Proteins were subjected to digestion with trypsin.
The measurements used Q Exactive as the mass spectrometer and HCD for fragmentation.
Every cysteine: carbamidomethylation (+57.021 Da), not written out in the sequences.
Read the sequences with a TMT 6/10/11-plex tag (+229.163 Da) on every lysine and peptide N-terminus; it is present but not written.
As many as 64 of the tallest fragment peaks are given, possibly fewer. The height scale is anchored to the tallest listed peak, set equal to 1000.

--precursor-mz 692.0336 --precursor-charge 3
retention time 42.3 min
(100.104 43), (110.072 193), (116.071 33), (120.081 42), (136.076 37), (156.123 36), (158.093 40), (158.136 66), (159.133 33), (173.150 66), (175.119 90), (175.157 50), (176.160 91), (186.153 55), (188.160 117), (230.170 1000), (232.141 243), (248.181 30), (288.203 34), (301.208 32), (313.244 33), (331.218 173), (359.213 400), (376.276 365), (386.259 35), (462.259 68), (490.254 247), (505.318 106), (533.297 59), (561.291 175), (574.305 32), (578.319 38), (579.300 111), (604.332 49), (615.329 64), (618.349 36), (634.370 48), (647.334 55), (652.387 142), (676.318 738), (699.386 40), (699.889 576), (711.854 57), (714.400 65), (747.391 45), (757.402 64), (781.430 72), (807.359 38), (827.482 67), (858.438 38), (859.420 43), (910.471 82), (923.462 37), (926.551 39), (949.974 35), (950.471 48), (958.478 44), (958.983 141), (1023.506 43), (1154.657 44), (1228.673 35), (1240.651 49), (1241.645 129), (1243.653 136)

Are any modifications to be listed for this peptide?
Yep: deamidation on N4.

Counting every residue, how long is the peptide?
The peptide has 11 residues.

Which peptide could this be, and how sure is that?
EMAN[Deamidated]MKEEFEK
Posterior probability: 99%

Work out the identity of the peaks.
imm. F	120.08
cleaved tag	230.17
a1	331.22
b1	359.21
y1	376.28
a2	462.26
b2	490.25
y2	505.32
a3	533.30
b3	561.29
internal N[Deamidated]MK	604.33
internal MKE	618.35
y6²⁺	634.37
b7²⁺	647.33
y3	652.39
b4	676.32
y7²⁺	699.89
b8²⁺	711.85
internal MKEE	747.39
y8²⁺	757.40
y4	781.43
b5	807.36
y10²⁺	858.44
y5	910.47